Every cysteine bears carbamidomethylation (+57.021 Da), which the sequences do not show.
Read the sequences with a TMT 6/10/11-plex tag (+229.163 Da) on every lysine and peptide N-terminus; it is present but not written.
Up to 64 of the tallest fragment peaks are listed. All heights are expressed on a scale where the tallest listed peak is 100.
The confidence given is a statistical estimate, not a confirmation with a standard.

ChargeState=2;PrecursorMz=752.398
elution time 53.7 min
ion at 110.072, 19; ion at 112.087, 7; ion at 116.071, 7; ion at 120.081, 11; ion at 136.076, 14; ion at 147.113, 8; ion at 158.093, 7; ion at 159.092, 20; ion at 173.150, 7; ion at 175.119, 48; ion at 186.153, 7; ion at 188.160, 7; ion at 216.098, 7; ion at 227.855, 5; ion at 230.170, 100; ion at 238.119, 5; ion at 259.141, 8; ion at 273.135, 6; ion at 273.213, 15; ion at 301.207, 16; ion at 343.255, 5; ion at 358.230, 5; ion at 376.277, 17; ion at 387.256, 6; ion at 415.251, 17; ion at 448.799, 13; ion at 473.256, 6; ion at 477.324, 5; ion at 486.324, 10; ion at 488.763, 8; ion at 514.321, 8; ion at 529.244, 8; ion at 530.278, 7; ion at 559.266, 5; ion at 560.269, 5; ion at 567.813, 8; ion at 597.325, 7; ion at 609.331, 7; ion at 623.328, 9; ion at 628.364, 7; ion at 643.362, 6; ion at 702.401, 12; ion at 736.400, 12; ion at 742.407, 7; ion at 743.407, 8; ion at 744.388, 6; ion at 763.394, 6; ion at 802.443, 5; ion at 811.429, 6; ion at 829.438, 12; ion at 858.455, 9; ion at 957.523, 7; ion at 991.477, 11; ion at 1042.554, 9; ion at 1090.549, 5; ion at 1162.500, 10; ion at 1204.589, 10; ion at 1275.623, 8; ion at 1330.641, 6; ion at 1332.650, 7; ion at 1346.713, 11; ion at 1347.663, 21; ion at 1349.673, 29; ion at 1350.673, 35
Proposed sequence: ANVNNSVNWTR
How sure: firm
Modifications: only the fixed ones | Molecular formula: C61[13C]4H103N20[15N]O20 | Calculated monoisotopic mass: 1502.7793 Da | Share of listed intensity explained: 42% | Backbone bonds with an ion: 8 of 10 | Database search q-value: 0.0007 | Residues the ladder does not order: V7-N8, W9-T10
Annotation:
230.170	intact tag
175.119	y1
159.092	imm. W
415.251	b2
301.207	b1
273.213	a1
829.438	b6
486.324	a3
1042.554	b8
259.141	y2-NH3
514.321	b3
158.093	y1-NH3
112.087	imm. R-NH3
742.407	b5
628.364	b4
811.429	b6-H2O
744.388	y6-H2O
387.256	a2
559.266	y4-NH3

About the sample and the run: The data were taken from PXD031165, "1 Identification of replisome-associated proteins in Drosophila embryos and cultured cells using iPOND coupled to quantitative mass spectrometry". Organism: Drosophila melanogaster. The sample: extract: iPOND streptavidin pull-down of EdU-labelled nascent chromatin; multiplexed conditions: EdU pulse and thymidine chase replicates. Proteolysis was carried out with trypsin. The experiment used HCD for fragmentation.